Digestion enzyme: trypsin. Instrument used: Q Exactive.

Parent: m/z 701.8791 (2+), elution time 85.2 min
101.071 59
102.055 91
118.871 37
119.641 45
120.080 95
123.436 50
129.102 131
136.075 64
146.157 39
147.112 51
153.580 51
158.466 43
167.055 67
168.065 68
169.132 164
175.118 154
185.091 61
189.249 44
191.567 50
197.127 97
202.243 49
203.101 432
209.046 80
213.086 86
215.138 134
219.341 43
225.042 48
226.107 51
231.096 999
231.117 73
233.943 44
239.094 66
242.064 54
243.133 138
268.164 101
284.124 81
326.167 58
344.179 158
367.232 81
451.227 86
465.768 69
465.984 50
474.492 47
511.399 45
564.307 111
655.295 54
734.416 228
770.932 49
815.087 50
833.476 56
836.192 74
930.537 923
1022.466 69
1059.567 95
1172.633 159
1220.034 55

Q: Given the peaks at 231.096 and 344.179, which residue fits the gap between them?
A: Measured gap 113.083 versus residue mass 113.084: a match to leucine or isoleucine (L/I).

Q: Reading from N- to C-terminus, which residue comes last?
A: The residue is arginine (R).

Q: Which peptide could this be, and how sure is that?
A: TELEPVAVLFER - almost certain

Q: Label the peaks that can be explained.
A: 102.055 is imm(E), 120.080 is imm(F), 169.132 is internal-PV-CO, 175.118 is y1, 197.127 is internal-PV, 203.101 is a2, 213.086 is b2-H2O, 215.138 is internal-EL-CO, 231.096 is b2, 243.133 is internal-EL, 268.164 is internal-PVA, 326.167 is b3-H2O, 344.179 is b3, 367.232 is internal-PVAV, 451.227 is y3, 465.768 is y8^2+, 564.307 is y4, 734.416 is y6, 833.476 is y7, 930.537 is y8, 1059.567 is y9

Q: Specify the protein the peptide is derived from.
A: Peptide chain release factor 1 (prfA, A0A0K2G8F6), residues 43 to 54.